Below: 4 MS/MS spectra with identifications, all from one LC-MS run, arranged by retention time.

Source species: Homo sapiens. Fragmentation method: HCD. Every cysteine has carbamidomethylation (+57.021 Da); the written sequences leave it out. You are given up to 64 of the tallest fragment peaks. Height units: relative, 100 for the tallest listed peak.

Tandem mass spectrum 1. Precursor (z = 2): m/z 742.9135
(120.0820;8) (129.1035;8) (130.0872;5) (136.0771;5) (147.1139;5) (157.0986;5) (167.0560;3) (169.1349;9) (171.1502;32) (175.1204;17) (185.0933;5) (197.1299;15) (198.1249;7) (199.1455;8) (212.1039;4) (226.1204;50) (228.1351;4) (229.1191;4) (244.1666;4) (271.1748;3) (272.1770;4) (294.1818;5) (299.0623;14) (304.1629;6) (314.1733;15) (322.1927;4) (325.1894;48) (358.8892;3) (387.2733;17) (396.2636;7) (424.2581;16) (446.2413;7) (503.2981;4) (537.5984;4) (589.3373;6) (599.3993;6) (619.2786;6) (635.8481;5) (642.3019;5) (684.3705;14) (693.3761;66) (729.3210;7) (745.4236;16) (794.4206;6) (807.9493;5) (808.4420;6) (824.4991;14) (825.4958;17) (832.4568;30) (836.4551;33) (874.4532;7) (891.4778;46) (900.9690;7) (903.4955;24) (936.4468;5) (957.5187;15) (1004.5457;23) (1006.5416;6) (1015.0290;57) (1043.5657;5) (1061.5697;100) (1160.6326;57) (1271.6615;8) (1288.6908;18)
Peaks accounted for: 175.1204 [y1+ +R], 387.2733 [y3+ +VL], 589.3373 [y5+ +SD], 745.4236 [y7+ +GV], 832.4568 [y8+ +S], 903.4955 [y9+ +A], 1004.5457 [y10+ +T], 1061.5697 [y11+ +G], 1160.6326 [y12+ +V], 1288.6908 [y13+ +Q], 693.3761 [y14++ +P], 197.1299 [b2+ +VP], 325.1894 [b3+ +Q], 424.2581 [b4+ +V], 271.1748 [y2-NH3+], 1043.5657 [y11-H2O+], 1271.6615 [y13-NH3+], 635.8481 [y13-H2O++], 684.3705 [y14-H2O++], 169.1349 [a2+], 396.2636 [a4+], 129.1035 [int VG-CO], 157.0986 [int VG], 198.1249 [int PQ-CO], 226.1204 [int PQ], 228.1351 [int QV]
Match: VPQVGTASGVSDVLR
Certainty: confident, 99%
Formula: C63H109N19O22
Theoretical neutral mass: 1483.7995 Da

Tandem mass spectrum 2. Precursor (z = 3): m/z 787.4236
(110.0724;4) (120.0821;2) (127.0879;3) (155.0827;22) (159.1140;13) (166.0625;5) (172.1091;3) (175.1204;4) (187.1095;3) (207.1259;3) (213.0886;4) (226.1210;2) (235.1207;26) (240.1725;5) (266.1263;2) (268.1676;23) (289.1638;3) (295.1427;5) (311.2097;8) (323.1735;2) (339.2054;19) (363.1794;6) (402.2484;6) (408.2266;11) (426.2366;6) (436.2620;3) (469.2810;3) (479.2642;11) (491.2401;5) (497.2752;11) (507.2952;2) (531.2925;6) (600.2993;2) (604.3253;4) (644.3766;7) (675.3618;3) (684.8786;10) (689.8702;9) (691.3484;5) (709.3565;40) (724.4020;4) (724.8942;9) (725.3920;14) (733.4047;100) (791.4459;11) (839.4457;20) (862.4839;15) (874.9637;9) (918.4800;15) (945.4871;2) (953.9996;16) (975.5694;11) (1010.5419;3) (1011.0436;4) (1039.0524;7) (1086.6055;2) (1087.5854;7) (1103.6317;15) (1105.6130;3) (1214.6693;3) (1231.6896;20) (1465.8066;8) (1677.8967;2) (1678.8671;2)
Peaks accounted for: 175.1204 [y1+ +R], 289.1638 [y2+ +N], 402.2484 [y3+ +I], 531.2925 [y4+ +E], 644.3766 [y5+ +L], 791.4459 [y6+ +F], 862.4839 [y7+ +A], 975.5694 [y8+ +L], 1103.6317 [y9+ +Q], 1231.6896 [y10+ +Q], 684.8786 [y11++ +H], 1465.8066 [y12+ +P], 733.4047 [y12++], 1677.8967 [y14+ +PD], 839.4457 [y14++], 874.9637 [y15++ +A], 918.4800 [y16++ +S], 953.9996 [y17++ +A], 1010.5419 [y18++ +L], 1039.0524 [y19++ +G], 1087.5854 [y20++ +P], 725.3920 [y20+++], 187.1095 [b2+ +SV], 1086.6055 [y9-NH3+], 1214.6693 [y10-NH3+], 724.4020 [y12-H2O++], 724.8942 [y12-NH3++], 945.4871 [y17-NH3++], 323.1735 [b4-H2O+], 436.2620 [b5-H2O+], 507.2952 [b6-H2O+], 159.1140 [a2+], 127.0879 [int PG-CO], 155.0827 [int PG], 207.1259 [int PH-CO], 213.0886 [int PD], 235.1207 [int PH], 266.1263 [int HQ], 268.1676 [int PGL], 339.2054 [int PGLA], 363.1794 [int PHQ], 426.2366 [int PGLAS], 491.2401 [int PHQQ], 497.2752 [int PGLASA], 604.3253 [int PHQQL], 675.3618 [int PHQQLA], 110.0724 [immonium H], 120.0821 [immonium F], 1011.0436 [y18++ iso1]
Match: SVPGLASAPDPHQQLAFLEINR
Certainty: confident, 99%
Formula: C105H166N30O32
Theoretical neutral mass: 2359.2284 Da

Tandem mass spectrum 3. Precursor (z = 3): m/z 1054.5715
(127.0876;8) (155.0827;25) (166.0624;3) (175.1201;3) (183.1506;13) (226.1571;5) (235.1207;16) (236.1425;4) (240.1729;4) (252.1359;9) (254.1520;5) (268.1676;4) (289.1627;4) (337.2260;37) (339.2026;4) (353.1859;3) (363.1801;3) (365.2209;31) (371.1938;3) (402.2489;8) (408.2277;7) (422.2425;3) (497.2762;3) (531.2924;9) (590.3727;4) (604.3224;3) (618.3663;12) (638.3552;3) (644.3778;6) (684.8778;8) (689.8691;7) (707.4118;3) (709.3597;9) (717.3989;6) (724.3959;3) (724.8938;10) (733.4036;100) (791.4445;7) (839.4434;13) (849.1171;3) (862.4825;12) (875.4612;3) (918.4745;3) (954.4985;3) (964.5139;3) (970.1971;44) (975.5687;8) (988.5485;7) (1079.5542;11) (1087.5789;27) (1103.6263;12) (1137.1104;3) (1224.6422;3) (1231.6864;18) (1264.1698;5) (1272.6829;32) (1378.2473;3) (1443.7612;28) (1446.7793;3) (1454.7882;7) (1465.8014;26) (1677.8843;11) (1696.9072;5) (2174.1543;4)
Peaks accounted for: 175.1201 [y1+ +R], 289.1627 [y2+ +N], 402.2489 [y3+ +I], 531.2924 [y4+ +E], 644.3778 [y5+ +L], 791.4445 [y6+ +F], 862.4825 [y7+ +A], 975.5687 [y8+ +L], 1103.6263 [y9+ +Q], 1231.6864 [y10+ +Q], 684.8778 [y11++ +H], 1465.8014 [y12+ +P], 733.4036 [y12++], 1677.8843 [y14+ +PD], 839.4434 [y14++], 918.4745 [y16++ +SA], 2174.1543 [y20+], 1087.5789 [y20++], 1137.1104 [y21++ +V], 1272.6829 [y24++ +PSS], 1454.7882 [y28++], 155.0827 [b2+ +GP], 254.1520 [b3+ +V], 408.2277 [b5+ +PG], 618.3663 [b7+ +PI], 988.5485 [b11+], 1696.9072 [b19+], 724.3959 [y12-H2O++], 724.8938 [y12-NH3++], 1264.1698 [y24-NH3++], 236.1425 [b3-H2O+], 127.0876 [a2+], 226.1571 [a3+], 590.3727 [a7+], 235.1207 [int PH], 252.1359 [int PGP], 268.1676 [int GPI], 339.2026 [int PGLA], 363.1801 [int PHQ], 365.2209 [int PGPI], 371.1938 [int PSSV], 497.2762 [int PGLASA], 604.3224 [int PHQQL]
Match: GPVPGPIPSSVPGLASAPDPHQQLAFLEINR
Certainty: confident, 99%
Formula: C143H225N39O42
Theoretical neutral mass: 3160.6669 Da

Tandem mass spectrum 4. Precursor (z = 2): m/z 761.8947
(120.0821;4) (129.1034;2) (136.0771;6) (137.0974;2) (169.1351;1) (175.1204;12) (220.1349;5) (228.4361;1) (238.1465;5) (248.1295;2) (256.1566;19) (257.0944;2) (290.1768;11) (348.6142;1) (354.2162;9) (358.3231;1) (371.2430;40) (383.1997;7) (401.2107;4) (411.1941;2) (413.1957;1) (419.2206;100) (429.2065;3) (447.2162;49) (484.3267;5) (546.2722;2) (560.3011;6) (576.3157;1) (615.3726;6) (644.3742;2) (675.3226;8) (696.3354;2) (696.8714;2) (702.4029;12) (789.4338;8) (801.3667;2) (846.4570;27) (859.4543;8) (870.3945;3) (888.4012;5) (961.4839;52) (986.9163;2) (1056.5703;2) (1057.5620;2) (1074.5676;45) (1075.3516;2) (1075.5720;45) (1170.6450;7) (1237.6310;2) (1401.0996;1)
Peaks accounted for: 175.1204 [y1+ +R], 371.2430 [y3+ +PV], 484.3267 [y4+ +I], 615.3726 [y5+ +M], 702.4029 [y6+ +S], 789.4338 [y7+ +S], 846.4570 [y8+ +G], 961.4839 [y9+ +D], 1074.5676 [y10+ +L], 1237.6310 [y11+ +Y], 411.1941 [b7++], 354.2162 [y3-NH3+], 675.3226 [y12-NH3++], 136.0771 [immonium Y], 1075.5720 [y10+ iso1]
Match: REYLDGSSMIPVR
Certainty: confident, 99%
Formula: C65H107N19O21S
Theoretical neutral mass: 1521.7610 Da